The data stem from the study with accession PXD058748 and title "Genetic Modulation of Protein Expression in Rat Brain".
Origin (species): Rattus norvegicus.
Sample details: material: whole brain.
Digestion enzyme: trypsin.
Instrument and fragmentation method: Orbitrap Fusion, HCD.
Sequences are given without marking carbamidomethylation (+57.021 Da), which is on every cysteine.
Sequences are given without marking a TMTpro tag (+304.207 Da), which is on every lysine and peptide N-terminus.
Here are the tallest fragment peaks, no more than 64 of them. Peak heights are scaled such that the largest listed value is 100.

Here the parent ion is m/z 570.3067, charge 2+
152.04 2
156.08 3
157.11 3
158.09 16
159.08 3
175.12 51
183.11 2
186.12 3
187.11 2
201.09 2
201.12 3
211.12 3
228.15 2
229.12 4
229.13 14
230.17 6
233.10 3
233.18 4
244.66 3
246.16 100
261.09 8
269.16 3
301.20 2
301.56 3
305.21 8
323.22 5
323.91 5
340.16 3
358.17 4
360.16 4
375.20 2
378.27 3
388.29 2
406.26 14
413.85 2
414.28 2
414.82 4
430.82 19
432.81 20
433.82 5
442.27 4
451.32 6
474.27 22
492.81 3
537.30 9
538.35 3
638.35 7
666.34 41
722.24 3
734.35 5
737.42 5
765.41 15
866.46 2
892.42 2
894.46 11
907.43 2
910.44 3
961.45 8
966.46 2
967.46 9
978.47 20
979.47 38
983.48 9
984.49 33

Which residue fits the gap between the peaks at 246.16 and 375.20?
The gap is 129.04, which matches glutamate (E), residue mass 129.04.

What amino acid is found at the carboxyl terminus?
Arginine, written R.

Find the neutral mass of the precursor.
From (m/z − 1.00728) × 2 we get 1138.599 Da.

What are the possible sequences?
1. TMEVEAR (confidence 0.99)

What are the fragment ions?
157.11 → y1-H2O
158.09 → y1-NH3
175.12 → y1
201.09 → int EA
201.12 → int EV-CO
228.15 → y2-H2O
229.12 → int EV
229.13 → y2-NH3
233.10 → int ME-CO
246.16 → y2
261.09 → int ME
305.21 → intact tag
358.17 → y3-NH3
360.16 → int MEV
375.20 → y3
378.27 → a1
406.26 → b1
474.27 → y4
537.30 → b2
638.35 → a3
666.34 → b3
734.35 → y6
737.42 → a4
765.41 → b4
866.46 → a5
894.46 → b5

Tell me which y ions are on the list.
y1, y2, y3, y4 and y6.

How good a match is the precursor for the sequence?
theoretical_mz=570.3061; error=+1.0 ppm.

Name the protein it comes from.
Copine-1 (Cpne1, D4A1R8), residues 140 to 146 (not unique: other genes encoding it, 1).